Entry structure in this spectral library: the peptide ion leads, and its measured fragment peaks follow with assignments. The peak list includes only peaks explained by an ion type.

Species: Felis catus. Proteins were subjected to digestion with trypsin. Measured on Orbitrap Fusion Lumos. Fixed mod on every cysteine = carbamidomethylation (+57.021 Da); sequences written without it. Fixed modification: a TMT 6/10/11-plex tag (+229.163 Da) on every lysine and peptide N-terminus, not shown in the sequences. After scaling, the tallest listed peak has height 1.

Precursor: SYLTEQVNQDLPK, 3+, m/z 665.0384
• 473.33 | 1.000 = y2
• 951.49 | 0.535 = b6
• 823.44 | 0.321 = b5
• 694.40 | 0.232 = b4
• 593.35 | 0.212 = b3
• 376.27 | 0.204 = y1
• 586.41 | 0.184 = y3
• 1050.56 | 0.165 = b7
• 701.44 | 0.154 = y4
• 230.17 | 0.148 = whole tag
• 480.26 | 0.143 = b2
• 676.39 | 0.104 = b4-H2O
• 943.54 | 0.094 = y6
• 923.50 | 0.090 = a6
• 237.17 | 0.088 = y2++
• 358.13 | 0.087 = internal NQD
• 829.50 | 0.058 = y5
• 795.44 | 0.049 = a5
• 243.11 | 0.047 = internal NQ
• 101.07 | 0.044 = immonium Q
• 926.51 | 0.041 = y6-NH3
• 1164.60 | 0.039 = b8
• 102.05 | 0.035 = immonium E
• 812.47 | 0.035 = y5-NH3
• 1022.57 | 0.033 = a7
• 231.10 | 0.033 = internal TE
• 933.48 | 0.029 = b6-H2O
• 805.43 | 0.027 = b5-H2O
• 244.09 | 0.026 = internal QD
• 359.15 | 0.024 = internal TEQ
• 1407.69 | 0.024 = b10
• 136.07 | 0.023 = immonium Y
• 565.35 | 0.022 = a3
Conf.: 0.99